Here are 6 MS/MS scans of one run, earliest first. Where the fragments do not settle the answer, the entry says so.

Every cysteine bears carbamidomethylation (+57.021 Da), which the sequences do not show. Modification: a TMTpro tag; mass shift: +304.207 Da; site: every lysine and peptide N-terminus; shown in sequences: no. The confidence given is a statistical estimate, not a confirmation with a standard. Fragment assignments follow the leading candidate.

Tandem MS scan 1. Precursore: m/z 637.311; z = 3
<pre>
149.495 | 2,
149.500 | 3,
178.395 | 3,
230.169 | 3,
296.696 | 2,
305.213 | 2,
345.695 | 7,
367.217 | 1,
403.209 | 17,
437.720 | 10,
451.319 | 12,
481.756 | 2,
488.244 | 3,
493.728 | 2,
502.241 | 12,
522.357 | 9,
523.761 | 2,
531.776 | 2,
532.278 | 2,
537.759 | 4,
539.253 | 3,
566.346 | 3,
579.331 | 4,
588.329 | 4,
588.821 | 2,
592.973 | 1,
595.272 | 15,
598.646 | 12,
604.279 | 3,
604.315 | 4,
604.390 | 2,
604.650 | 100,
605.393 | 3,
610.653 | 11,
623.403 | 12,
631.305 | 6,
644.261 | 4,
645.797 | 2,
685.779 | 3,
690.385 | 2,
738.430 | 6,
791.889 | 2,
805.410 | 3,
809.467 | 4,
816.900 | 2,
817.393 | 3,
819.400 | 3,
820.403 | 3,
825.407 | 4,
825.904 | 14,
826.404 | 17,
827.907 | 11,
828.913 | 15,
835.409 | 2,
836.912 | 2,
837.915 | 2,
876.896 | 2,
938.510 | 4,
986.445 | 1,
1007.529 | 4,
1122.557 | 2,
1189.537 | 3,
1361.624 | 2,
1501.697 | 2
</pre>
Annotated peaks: cleaved tag = 305.213 | b3++ = 345.695 | b4++ = 403.209 | b5-H3PO4++ = 437.720 | y1 = 451.319 | b6-H3PO4++ = 502.241 | y2 = 522.357 | b7-H3PO4++ = 537.759 | b8-H3PO4++ = 595.272 | precursor-H3PO4+++ = 604.650 | y3-H2O = 605.393 | y3 = 623.403 | precursor-H2O+++ = 631.305 | b8++ = 644.261 | b9-H3PO4++ = 645.797 | b9-H2O++ = 685.779 | b3 = 690.385 | y4 = 738.430 | b4 = 805.410 | y5 = 809.467 | y6 = 938.510 | y7-H3PO4 = 1007.529 | y8-H3PO4 = 1122.557 | b8-H3PO4 = 1189.537 | b10-H3PO4 = 1361.624
Putative peptide: RNDDS(ph)EADTAK 0.99

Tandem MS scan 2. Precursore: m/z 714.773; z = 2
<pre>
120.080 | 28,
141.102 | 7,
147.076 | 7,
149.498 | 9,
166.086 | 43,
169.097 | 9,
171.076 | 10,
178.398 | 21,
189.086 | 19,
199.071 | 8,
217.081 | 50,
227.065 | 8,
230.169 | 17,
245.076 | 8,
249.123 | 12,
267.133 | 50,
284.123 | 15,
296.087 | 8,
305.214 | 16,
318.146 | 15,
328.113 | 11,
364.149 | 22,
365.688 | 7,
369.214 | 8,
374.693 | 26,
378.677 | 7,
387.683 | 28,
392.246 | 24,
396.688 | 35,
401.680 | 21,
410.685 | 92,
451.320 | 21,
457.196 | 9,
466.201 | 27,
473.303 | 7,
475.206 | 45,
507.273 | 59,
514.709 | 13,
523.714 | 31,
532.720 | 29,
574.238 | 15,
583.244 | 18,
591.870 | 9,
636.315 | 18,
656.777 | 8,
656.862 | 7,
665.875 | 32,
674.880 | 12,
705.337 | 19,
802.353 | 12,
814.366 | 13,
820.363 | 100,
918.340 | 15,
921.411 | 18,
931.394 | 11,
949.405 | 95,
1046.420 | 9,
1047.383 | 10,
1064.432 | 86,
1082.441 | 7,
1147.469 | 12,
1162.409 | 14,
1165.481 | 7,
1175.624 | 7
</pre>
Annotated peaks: immonium F = 120.080 | y1 = 166.086 | DT-CO internal = 189.086 | DT-H2O internal = 199.071 | DT internal = 217.081 | DE-H2O internal = 227.065 | DE internal = 245.076 | y2-H2O = 249.123 | y2 = 267.133 | cleaved tag = 305.214 | y3-H2O = 364.149 | b1 = 392.246 | b2 = 507.273 | b3 = 636.315 | b4-H3PO4 = 705.337 | b5-H3PO4 = 820.363 | b5 = 918.340 | b6-H3PO4 = 949.405 | b6 = 1047.383 | b7-H3PO4 = 1064.432 | b7 = 1162.409 | b8-H3PO4 = 1165.481
Putative peptide: SDES(ph)DEDTF 0.99

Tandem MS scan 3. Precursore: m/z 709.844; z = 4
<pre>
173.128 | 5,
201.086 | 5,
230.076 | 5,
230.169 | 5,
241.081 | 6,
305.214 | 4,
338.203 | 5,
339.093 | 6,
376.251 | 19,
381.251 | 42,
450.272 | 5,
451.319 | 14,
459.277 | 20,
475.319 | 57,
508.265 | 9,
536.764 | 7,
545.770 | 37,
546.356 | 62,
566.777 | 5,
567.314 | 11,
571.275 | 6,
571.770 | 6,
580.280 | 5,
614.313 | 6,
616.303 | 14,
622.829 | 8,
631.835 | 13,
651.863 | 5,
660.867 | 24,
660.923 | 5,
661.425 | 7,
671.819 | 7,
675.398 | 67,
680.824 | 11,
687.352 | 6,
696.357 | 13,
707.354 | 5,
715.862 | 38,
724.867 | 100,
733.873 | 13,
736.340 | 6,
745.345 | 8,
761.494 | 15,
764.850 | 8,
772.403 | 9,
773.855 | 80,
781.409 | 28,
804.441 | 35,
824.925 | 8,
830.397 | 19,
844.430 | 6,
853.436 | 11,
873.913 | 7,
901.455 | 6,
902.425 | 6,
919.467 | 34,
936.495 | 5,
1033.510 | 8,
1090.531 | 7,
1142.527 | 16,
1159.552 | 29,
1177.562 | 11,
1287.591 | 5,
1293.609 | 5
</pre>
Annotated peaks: AE internal = 201.086 | DN internal = 230.076 | cleaved tag = 305.214 | b1 = 376.251 | y4++ = 381.251 | y1 = 451.319 | y6-H3PO4++ = 459.277 | b2 = 475.319 | y6++ = 508.265 | b3 = 546.356 | y8-H3PO4++ = 567.314 | y8++ = 616.303 | y9-H3PO4++ = 631.835 | y9-H2O++ = 671.819 | b4 = 675.398 | y9++ = 680.824 | y10-H3PO4++ = 696.357 | y11-H3PO4++ = 724.867 | y10-H2O++ = 736.340 | y10++ = 745.345 | y4 = 761.494 | y11-H2O++ = 764.850 | y11++ = 773.855 | y12-H3PO4++ = 781.409 | b5 = 804.441 | y13-H3PO4++ = 824.925 | y12++ = 830.397 | y14-H3PO4++ = 853.436 | y13++ = 873.913 | b6-H2O = 901.455 | y14++ = 902.425 | b6 = 919.467 | b7 = 1033.510 | b8 = 1090.531 | b9-H2O = 1159.552 | b9 = 1177.562
Putative peptide: AVAEEDNGSIGEETDSS(ph)PGRK 0.80; else AVAEEDNGSIGEETDS(ph)SPGRK 0.20

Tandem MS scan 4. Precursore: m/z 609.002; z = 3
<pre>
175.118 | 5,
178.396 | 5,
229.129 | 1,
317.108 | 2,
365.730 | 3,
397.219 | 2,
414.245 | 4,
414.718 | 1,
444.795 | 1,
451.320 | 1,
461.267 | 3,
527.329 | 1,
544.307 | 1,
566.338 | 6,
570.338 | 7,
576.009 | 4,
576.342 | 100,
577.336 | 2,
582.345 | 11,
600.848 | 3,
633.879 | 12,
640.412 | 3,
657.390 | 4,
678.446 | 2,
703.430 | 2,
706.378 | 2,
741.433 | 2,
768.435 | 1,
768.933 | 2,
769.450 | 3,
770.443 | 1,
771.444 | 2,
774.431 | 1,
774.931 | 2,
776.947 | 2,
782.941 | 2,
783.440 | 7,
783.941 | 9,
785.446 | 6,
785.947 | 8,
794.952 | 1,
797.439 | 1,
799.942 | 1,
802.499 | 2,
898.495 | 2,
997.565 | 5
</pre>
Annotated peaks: y1 = 175.118 | y2-NH3 = 229.129 | b4-H3PO4++ = 365.730 | y4-NH3 = 397.219 | y4 = 414.245 | b4++ = 414.718 | b2-H3PO4 = 461.267 | y5 = 527.329 | b7-H3PO4++ = 544.307 | precursor-H3PO4+++ = 576.342 | y10++ = 577.336 | b8-H3PO4++ = 600.848 | y11++ = 633.879 | y6 = 640.412 | b9-H3PO4++ = 657.390 | b9++ = 706.378 | b11-H3PO4++ = 741.433 | y7 = 769.450 | b12-H3PO4++ = 776.947 | y8 = 898.495 | y9 = 997.565
Putative peptide: SS(ph)IRVEEIIPAAR 0.70; else S(ph)SIRVEEIIPAAR 0.30

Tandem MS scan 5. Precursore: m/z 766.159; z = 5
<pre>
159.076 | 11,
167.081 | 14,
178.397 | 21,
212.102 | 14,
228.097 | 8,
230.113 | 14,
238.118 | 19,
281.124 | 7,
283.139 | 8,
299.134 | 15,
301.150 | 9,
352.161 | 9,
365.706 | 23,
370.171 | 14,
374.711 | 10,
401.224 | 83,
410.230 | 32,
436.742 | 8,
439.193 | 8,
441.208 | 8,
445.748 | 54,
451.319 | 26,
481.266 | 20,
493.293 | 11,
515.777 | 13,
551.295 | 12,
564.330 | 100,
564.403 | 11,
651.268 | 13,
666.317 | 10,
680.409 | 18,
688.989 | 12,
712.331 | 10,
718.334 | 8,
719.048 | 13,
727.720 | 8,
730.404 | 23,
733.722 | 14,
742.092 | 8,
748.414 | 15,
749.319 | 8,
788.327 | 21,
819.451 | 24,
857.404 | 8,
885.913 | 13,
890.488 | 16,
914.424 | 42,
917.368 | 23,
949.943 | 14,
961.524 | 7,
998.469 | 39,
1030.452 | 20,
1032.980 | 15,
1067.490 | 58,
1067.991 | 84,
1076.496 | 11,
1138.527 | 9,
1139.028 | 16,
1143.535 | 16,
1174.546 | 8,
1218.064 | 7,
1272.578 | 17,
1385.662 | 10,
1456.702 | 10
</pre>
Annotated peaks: SAA-H2O internal = 212.102 | SAA internal = 230.113 | PAGG internal = 283.139 | SAAA internal = 301.150 | b2 = 493.293 | b3 = 564.330 | y5 = 651.268 | b5-H2O = 730.404 | b5 = 748.414 | y6 = 788.327 | b6 = 819.451 | y15++ = 857.404 | y16++ = 885.913 | b7 = 890.488 | y17++ = 914.424 | y7 = 917.368 | y18++ = 949.943 | b8 = 961.524 | y19++ = 998.469 | y8 = 1030.452 | y20-H3PO4++ = 1032.980 | y21-H3PO4++ = 1076.496 | y9 = 1143.535 | y10 = 1272.578 | y11 = 1385.662 | y12 = 1456.702
Putative peptide: STAPSAAASASASAAASS(ph)PAGGGAEALELLEHCGVCR 0.75; else STAPSAAAS(ph)ASASAAASSPAGGGAEALELLEHCGVCR 0.20

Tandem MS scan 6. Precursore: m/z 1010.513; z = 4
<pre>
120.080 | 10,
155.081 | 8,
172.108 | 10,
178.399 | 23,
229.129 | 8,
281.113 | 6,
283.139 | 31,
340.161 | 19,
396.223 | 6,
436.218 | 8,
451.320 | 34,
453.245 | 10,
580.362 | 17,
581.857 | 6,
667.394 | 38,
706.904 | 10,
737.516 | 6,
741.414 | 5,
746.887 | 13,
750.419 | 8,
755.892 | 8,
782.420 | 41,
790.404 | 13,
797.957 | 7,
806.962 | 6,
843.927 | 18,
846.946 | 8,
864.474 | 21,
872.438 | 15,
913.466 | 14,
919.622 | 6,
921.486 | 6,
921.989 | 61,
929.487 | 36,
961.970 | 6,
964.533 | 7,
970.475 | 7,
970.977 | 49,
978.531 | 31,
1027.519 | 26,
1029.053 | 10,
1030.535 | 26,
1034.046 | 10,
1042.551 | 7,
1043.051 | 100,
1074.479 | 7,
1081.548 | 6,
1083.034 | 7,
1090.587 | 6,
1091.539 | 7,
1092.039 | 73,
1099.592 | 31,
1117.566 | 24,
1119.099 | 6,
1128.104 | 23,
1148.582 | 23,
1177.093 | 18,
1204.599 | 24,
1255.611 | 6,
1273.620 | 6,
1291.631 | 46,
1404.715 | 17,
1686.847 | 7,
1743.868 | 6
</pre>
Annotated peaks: immonium F = 120.080 | GP internal = 155.081 | PGQ internal = 283.139 | GPGQ internal = 340.161 | PGQL internal = 396.223 | y1 = 451.320 | y2 = 580.362 | b5-H3PO4++ = 581.857 | y3 = 667.394 | b7-H3PO4++ = 706.904 | b1 = 737.516 | b7-H2O++ = 746.887 | b8-H3PO4++ = 750.419 | b7++ = 755.892 | y4 = 782.420 | b8-H2O++ = 790.404 | b9-H3PO4++ = 806.962 | y13++ = 843.927 | b9-H2O++ = 846.946 | b10-H3PO4++ = 864.474 | y14++ = 872.438 | b10++ = 913.466 | b3-H3PO4 = 919.622 | b11-H3PO4++ = 921.989 | y5 = 929.487 | b11-H2O++ = 961.970 | b11++ = 970.977 | b12-H3PO4++ = 978.531 | b12++ = 1027.519 | y6 = 1030.535 | b13-H3PO4++ = 1043.051 | b13-H2O++ = 1083.034 | b13++ = 1092.039 | b14-H3PO4++ = 1099.592 | y7 = 1117.566 | b15-H3PO4++ = 1128.104 | b14++ = 1148.582 | b15++ = 1177.093 | y8 = 1204.599 | y9-H2O = 1273.620 | y9 = 1291.631 | y10 = 1404.715 | y13 = 1686.847 | y14 = 1743.868
Putative peptide: KIS(ph)ENSYSLDDLEIGPGQLSSSTFDSEK 0.95

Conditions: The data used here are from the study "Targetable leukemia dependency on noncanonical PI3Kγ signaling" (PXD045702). The sample was taken from Homo sapiens. Sample conditions: extract: phosphopeptide enrichment (Fe-NTA). The protease used was trypsin. MS2 spectra: HCD, acquired on Orbitrap Fusion Lumos.